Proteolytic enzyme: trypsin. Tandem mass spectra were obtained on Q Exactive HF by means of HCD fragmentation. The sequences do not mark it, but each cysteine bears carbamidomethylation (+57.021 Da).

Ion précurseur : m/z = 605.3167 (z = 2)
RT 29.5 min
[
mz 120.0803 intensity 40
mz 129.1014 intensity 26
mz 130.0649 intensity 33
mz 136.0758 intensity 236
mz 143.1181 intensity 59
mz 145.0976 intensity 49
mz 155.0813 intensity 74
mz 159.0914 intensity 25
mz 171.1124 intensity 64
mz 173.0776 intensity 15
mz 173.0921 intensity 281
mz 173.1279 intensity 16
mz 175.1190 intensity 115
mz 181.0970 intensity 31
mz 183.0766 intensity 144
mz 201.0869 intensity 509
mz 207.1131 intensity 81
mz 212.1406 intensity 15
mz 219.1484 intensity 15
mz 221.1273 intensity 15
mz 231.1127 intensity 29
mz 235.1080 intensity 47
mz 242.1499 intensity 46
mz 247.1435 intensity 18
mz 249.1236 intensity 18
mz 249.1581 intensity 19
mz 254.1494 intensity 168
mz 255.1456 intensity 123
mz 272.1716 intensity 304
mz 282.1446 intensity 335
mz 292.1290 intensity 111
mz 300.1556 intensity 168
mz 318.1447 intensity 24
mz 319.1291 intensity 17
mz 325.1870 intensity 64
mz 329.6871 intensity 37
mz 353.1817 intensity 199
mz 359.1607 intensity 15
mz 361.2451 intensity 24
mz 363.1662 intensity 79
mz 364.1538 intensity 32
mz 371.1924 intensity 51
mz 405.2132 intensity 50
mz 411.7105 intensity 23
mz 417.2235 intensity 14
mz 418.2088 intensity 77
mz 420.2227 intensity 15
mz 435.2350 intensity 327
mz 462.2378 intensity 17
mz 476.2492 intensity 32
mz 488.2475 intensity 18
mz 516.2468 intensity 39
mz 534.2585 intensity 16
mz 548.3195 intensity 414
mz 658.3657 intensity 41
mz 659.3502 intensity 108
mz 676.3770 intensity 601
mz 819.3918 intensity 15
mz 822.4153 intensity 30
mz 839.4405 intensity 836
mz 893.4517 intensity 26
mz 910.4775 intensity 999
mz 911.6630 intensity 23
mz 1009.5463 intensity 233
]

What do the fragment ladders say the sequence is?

The neutral mass calculated from the precursor m/z 605.3167 and charge 2+ is 1208.619 Da.

Reading from the C-terminal end, the y series starts at water plus a proton (19.018):
y1 175.1190: +156.1012 = R
y2 272.1716: +97.0526 = P
y3 435.2350: +163.0634 = Y
y4 548.3195: +113.0845 = L/I
y5 676.3770: +128.0575 = Q
y6 839.4405: +163.0635 = Y
y7 910.4775: +71.0370 = A
y8 1009.5463: +99.0688 = V
Final y -> MH+: 200.08 = a mass that would fit A + E

b ladder, starting at 1.007 for a proton, read from the N-terminus:
b2 201.0869: +200.0796 = a mass that would fit A + E
b3 300.1556: +99.0687 = V
b4 371.1924: +71.0368 = A
b5 534.2585: +163.0661 = Y

Combined: <gap 200.0796>VAYQLYPR. These steps give only the mass of each gap. L stands for leucine or isoleucine, which have the same mass.

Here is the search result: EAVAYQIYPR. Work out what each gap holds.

200.0796: EA, 200.080 by calculation
Peptide mass: 1208.619 Da (calculated).

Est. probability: 99%
Marked peaks:
136.0758 → Y immonium
143.1181 → int AV-28
171.1124 → int AV
173.0921 → a2
175.1190 → y1
183.0766 → b2-18
201.0869 → b2
207.1131 → int AY-28
235.1080 → int AY
242.1499 → int QI
255.1456 → y2-17
272.1716 → y2
282.1446 → b3-18
292.1290 → int YQ
300.1556 → b3
353.1817 → b4-18
363.1662 → int AYQ
371.1924 → b4
405.2132 → int YQI
411.7105 → y6-17^2+
417.2235 → y3-18
418.2088 → y3-17
420.2227 → y6^2+
435.2350 → y3
462.2378 → int VAYQ
476.2492 → int AYQI
516.2468 → b5-18
534.2585 → b5
548.3195 → y4
659.3502 → y5-17
676.3770 → y5
822.4153 → y6-17
839.4405 → y6
893.4517 → y7-17
910.4775 → y7
1009.5463 → y8